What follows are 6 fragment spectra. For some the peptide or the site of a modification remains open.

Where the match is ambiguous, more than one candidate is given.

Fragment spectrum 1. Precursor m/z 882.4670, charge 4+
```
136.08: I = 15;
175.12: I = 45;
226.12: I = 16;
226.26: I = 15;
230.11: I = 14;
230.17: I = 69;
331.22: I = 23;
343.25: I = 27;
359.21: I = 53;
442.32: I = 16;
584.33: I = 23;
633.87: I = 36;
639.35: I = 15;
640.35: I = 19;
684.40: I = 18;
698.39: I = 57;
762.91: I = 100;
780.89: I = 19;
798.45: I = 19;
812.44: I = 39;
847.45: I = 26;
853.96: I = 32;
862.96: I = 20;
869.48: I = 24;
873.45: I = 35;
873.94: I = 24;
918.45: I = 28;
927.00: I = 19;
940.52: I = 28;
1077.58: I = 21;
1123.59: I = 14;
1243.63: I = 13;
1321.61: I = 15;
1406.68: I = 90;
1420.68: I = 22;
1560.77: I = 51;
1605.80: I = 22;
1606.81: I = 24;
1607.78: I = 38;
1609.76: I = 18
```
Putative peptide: (tmt)-K(tmt)YQMTGVEEVTQIPQEEHAANGPELLR picked at isotope +1 - 0.99
Modified residues: a TMT 6/10/11-plex tag on the N-terminus and a TMT 6/10/11-plex tag on K1
Calculated monoisotopic mass: 3524.8339 Da
Share of listed intensity explained: 55%
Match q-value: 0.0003
Identified fragments: 762.91 b9^2, 230.17 tag ion, 698.39 b8^2, 1560.77 y14, 175.12 y1, 812.44 b10^2, 633.87 b7^2, 853.96 b11-H2O^2, 940.52 y9, 869.48 y8, 584.33 b6^2, 1077.58 y10, 862.96 b11^2, 798.45 y7, 927.00 b12^2, 780.89 y14^2, 684.40 y6, 226.12 internal-PQ, 136.08 imm(Y), 230.11 internal-TQ

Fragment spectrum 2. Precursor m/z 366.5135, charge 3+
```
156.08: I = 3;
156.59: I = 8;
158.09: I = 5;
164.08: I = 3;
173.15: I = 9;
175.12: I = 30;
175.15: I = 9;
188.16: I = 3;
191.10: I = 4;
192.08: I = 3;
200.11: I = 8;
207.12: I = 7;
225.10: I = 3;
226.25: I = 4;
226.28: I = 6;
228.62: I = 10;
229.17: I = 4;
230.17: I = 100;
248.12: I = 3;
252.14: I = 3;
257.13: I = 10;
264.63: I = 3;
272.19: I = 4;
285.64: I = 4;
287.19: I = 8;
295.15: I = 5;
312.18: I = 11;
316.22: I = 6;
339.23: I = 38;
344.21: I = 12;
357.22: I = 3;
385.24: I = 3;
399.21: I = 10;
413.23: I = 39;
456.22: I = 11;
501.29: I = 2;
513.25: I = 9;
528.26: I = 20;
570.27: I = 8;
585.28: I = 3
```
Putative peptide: (tmt)-GGS(-h2o)DGGGSHR - 0.80; alternatively (tmt)-GGSD(-h2o)GGGSHR - 0.05
The site of the modification is ambiguous.
Identified fragments (first sequence): 230.17 tag ion, 413.23 b3, 175.12 y1, 528.26 b4, 344.21 b2, 312.18 y2, 228.62 y4^2, 257.13 y5^2, 399.21 y3, 513.25 y5, 570.27 y6, 200.11 y3^2, 156.59 y2^2, 287.19 b1, 316.22 a2, 295.15 y2-NH3, 158.09 y1-NH3, 191.10 y3-H2O^2, 285.64 y6^2, 585.28 b5, 248.12 y5-H2O^2, 225.10 internal-SH, 385.24 a3

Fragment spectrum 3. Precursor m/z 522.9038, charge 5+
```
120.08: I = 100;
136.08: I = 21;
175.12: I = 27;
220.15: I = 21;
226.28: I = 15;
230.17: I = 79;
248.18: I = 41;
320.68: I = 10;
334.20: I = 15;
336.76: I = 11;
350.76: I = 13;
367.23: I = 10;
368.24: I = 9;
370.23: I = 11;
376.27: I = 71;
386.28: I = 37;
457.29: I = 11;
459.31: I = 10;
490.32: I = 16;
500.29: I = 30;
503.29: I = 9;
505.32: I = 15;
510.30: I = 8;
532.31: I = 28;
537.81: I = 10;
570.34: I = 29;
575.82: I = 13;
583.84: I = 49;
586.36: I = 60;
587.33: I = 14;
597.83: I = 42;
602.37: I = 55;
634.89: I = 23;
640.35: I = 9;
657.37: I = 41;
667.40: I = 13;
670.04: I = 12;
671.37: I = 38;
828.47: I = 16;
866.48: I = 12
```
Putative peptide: (tmt)-HTQIRPTMFPPK(tmt)DPEK(tmt) picked at isotope +1 - 0.99
Modified residues: a TMT 6/10/11-plex tag on the N-terminus, a TMT 6/10/11-plex tag on K12 and a TMT 6/10/11-plex tag on K16
Calculated monoisotopic mass: 2608.4768 Da
Share of listed intensity explained: 55%
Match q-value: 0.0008
Identified fragments: 120.08 imm(F), 230.17 tag ion, 376.27 y1, 586.36 y6^2, 602.37 y3, 597.83 b8^2, 671.37 b9^2, 570.34 internal-PK(tmt)D, 532.31 b7^2, 634.89 y7^2, 505.32 y2, 667.40 internal-PPK(tmt)D, 670.04 b13^3, 367.23 b1

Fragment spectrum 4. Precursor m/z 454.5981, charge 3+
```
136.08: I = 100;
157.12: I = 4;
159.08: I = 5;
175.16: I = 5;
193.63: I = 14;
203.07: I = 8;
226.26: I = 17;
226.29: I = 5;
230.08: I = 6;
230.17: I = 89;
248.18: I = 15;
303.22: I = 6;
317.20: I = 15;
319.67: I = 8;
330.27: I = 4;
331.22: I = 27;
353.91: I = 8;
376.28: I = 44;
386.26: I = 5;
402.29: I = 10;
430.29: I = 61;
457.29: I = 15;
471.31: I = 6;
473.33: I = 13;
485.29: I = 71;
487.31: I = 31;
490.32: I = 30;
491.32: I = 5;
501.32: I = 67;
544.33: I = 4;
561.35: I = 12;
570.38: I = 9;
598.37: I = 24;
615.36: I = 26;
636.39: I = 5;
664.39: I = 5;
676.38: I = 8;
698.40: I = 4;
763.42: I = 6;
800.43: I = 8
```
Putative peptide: (tmt)-SPALSDANK(tmt) picked at isotope +1 - 0.99
Modified residues: a TMT 6/10/11-plex tag on the N-terminus and a TMT 6/10/11-plex tag on K9
Calculated monoisotopic mass: 1359.7764 Da
Share of listed intensity explained: 42%
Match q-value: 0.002
Identified fragments: 230.17 tag ion, 485.29 b3, 376.28 y1, 490.32 y2, 598.37 b4, 457.29 a3, 317.20 b1, 561.35 y3, 570.38 a4, 676.38 y4, 800.43 b6, 763.42 y5, 386.26 a2, 544.33 y3-NH3

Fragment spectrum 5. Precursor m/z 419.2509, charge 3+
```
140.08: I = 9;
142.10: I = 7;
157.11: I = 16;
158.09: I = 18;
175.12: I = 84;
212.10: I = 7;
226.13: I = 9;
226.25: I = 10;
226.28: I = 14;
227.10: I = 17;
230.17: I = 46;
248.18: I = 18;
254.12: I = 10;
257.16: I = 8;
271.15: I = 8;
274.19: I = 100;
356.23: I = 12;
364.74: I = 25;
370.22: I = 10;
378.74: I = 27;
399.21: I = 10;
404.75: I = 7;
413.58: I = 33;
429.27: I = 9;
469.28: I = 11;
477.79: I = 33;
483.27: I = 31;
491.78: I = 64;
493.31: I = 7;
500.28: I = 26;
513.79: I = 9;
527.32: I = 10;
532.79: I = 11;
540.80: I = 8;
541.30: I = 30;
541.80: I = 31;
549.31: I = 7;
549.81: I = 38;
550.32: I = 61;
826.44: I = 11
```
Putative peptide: RNQK(tmt)PEVR - 0.99
Modified residues: a TMT 6/10/11-plex tag on K4
Calculated monoisotopic mass: 1254.7360 Da
Share of listed intensity explained: 64%
Identified fragments: 274.19 y2, 175.12 y1, 491.78 b6^2, 550.32 y7^2, 230.17 tag ion, 413.58 parent-NH3^3, 483.27 b6-NH3^2, 378.74 b4^2, 500.28 y4, 158.09 y1-NH3, 227.10 internal-PE, 157.11 y1-H2O, 399.21 b3, 370.22 b4-NH3^2, 254.12 b2-NH3, 429.27 y5^2, 271.15 b2, 257.16 y2-NH3

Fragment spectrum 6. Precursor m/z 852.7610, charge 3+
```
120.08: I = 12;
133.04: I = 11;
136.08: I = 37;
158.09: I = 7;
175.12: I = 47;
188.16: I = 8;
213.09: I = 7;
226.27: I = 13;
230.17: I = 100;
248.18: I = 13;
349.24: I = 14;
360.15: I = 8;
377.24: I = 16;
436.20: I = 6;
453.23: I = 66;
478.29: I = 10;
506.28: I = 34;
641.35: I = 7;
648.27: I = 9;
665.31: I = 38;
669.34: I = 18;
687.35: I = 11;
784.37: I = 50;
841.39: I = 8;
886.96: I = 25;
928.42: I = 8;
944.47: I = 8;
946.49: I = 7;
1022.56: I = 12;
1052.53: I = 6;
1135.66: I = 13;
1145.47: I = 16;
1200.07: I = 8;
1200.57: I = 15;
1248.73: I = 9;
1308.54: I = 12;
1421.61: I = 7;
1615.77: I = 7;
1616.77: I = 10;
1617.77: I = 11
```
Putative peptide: (tmt)-FEYN(deam)GSC(cam)GYLLK(tmt)PDFMR - 0.99
Modified residues: a TMT 6/10/11-plex tag on the N-terminus, deamidation on N4, carbamidomethylation on C7 and a TMT 6/10/11-plex tag on K12
Calculated monoisotopic mass: 2555.2594 Da
Share of listed intensity explained: 87%
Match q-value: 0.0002
Identified fragments: 230.17 tag ion, 453.23 y3, 784.37 b4, 175.12 y1, 665.31 y5, 136.08 imm(Y), 506.28 b2, 886.96 y13^2, 669.34 b3, 1145.47 b8, 377.24 b1, 349.24 a1, 1135.66 y7, 120.08 imm(F), 1022.56 y6, 1308.54 b9, 133.04 imm(C(cam)), 478.29 a2, 1248.73 y8, 648.27 y5-NH3, 841.39 b5, 944.47 y14^2, 928.42 b6, 360.15 internal-PDF, 213.09 internal-PD, 1421.61 b10, 641.35 a3, 158.09 y1-NH3, 946.49 b12^2, 1052.53 b14^2, 436.20 y3-NH3

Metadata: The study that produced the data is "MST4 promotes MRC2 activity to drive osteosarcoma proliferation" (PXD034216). The biological material was derived from Homo sapiens. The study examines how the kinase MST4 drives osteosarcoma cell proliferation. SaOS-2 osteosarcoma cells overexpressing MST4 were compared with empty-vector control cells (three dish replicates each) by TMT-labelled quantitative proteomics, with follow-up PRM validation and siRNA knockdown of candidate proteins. Sample details: strain: SaOS-2; material: osteosarcoma cells; tmt mix: MST4 overexpression and empty vector control, three replicates each. Cleavage enzyme: trypsin. Instrument: Orbitrap Fusion; fragmentation: HCD.